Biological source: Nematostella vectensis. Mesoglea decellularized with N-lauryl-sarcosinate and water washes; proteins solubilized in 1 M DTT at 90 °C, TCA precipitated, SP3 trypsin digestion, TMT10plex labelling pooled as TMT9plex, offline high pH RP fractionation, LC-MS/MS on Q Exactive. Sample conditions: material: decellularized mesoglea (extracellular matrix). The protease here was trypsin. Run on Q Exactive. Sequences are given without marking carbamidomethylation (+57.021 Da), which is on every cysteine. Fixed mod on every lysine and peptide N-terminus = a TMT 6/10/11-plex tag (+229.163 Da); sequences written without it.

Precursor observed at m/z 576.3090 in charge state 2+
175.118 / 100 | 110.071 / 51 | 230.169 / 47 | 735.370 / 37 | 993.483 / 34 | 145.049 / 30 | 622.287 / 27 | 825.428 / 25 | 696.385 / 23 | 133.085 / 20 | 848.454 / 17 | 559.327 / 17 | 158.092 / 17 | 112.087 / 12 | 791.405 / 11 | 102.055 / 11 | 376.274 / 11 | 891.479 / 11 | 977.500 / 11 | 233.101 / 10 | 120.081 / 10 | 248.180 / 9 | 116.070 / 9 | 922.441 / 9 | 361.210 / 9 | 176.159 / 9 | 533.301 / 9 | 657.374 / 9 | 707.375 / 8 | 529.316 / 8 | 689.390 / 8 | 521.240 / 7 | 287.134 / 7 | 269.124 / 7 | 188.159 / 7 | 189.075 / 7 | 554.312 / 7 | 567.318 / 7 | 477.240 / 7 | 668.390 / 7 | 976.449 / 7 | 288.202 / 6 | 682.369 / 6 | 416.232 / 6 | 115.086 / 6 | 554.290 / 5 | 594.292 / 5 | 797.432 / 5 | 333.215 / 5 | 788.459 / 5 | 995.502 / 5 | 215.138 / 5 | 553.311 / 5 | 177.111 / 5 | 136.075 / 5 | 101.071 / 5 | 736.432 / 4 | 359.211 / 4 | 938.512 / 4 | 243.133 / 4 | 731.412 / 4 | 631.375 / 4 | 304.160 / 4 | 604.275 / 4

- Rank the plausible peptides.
  MCTLLER, probability 95%

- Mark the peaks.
  175.118 (y1+), 230.169 (intact tag), 735.370 (b4+), 622.287 (b3+), 848.454 (b5+), 158.092 (y1-NH3+), 112.087 (imm. R-NH3), 791.405 (y6+), 102.055 (imm. E), 977.500 (b6+), 361.210 (b1+), 707.375 (a4+), 521.240 (b2+), 287.134 (y2-NH3+), 594.292 (a3+), 333.215 (a1+), 631.375 (y5+), 304.160 (y2+), 604.275 (b3-H2O+)

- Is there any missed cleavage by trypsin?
  Missed cleavages: none.